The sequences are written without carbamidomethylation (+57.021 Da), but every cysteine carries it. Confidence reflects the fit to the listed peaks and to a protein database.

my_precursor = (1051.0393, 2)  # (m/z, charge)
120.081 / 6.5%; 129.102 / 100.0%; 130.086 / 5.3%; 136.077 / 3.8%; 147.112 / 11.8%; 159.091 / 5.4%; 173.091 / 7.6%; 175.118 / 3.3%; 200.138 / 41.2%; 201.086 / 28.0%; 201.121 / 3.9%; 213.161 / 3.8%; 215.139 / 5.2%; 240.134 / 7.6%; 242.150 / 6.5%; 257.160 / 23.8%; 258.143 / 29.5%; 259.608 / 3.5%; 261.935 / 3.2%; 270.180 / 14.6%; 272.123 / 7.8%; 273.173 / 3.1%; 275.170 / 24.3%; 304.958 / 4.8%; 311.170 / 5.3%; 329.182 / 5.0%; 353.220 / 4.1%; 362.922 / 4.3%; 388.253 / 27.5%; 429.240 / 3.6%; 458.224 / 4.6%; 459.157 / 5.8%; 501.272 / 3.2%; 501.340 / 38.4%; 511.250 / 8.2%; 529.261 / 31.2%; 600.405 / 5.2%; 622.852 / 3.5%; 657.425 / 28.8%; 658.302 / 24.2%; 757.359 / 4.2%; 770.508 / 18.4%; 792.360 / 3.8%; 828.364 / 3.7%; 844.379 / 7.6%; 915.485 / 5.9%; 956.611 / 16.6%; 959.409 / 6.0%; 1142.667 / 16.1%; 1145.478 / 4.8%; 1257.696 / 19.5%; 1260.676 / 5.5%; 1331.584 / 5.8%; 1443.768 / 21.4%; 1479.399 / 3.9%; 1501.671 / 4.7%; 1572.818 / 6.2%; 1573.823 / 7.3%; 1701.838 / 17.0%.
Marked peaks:
147.112,y1
275.170,y2
388.253,y3
501.340,y4
600.405,y5
657.425,y6
770.508,y7
956.611,y9
1142.667,y11
1257.696,y12
1443.768,y13
1572.818,y14
915.485,y16^2
201.086,b2
272.123,b3
529.261,b5
658.302,b6
844.379,b7
959.409,b8
1145.478,b10
1331.584,b12
1501.671,b14
129.102,y1-H2O
130.086,y1-NH3
257.160,y2-H2O
258.143,y2-NH3
511.250,b5-H2O
792.360,b15-NH3^2
173.091,a2
200.138,int. AK
213.161,int. VL
242.150,int. LQ
270.180,int. VLG
311.170,int. EAK-H2O
329.182,int. EAK
458.224,int. EAKE
159.091,imm(W)
1573.823,y14 iso1
Candidates:
  AEAKEEWDADSVLGVLLQK (prob. 0.99)
Precursor mass error: -4.7 ppm
Order not shown by the fragments: A1-E2, K4-E5, A9-D10, S11-V12

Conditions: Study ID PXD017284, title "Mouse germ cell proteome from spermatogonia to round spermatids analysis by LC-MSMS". The biological source of the sample is Mus musculus. Sample conditions: material: male germ cells; fraction: fraction 2. Protease used: trypsin. Fragmentation by HCD; spectra measured on Q Exactive HF.